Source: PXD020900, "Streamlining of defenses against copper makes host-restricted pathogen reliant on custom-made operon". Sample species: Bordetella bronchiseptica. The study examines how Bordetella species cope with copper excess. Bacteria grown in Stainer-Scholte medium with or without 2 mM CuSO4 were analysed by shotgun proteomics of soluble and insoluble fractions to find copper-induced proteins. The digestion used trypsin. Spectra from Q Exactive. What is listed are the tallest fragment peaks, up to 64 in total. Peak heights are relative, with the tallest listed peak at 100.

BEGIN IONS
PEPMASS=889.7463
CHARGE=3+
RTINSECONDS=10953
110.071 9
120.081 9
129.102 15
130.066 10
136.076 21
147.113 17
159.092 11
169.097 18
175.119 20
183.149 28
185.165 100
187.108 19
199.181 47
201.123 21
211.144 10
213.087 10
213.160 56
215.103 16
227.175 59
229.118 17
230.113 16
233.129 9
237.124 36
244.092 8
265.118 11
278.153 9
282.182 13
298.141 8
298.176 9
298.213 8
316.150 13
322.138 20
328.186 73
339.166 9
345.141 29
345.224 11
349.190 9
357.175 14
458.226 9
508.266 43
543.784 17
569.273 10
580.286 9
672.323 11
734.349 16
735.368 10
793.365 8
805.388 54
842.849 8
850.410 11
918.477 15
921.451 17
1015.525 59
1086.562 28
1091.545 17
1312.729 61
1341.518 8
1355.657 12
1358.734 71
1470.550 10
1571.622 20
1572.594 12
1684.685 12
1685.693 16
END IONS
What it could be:
  LVDVTQDLVITEDDC[+57.0215]GTSHGYAMK 90%
Mods: carbamidomethylation on C15 | Formula: C112H179N29O42S2 | Precursor error: -1.2 ppm | Intensity explained: 34% | Bond coverage: 11 of 23 | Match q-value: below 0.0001 | Protein match: DNA-directed RNA polymerase subunit beta' (rpoC, Q7WRD8) | Observed mass: 2666.217 Da | Order not shown by the fragments: L1-V2, V4-V9, D13-T17, S18-H19, G20-Y21
Fragment ions:
110.07  immonium H
129.10  y1-H2O+
136.08  immonium Y
147.11  y1+
185.17  a2+
213.16  b2+
278.15  y2+
298.14  internal-DVT-H2O
316.15  internal-DVT
328.19  b3+
345.14  internal-TQD
349.19  y3+
357.18  internal-QDL
458.23  internal-TQDL
569.27  y5+
793.37  y7+
842.85  y15++
1341.52  y12+
1470.55  y13+
1571.62  y14+
1684.69  y15+
1685.69  y15+ isotope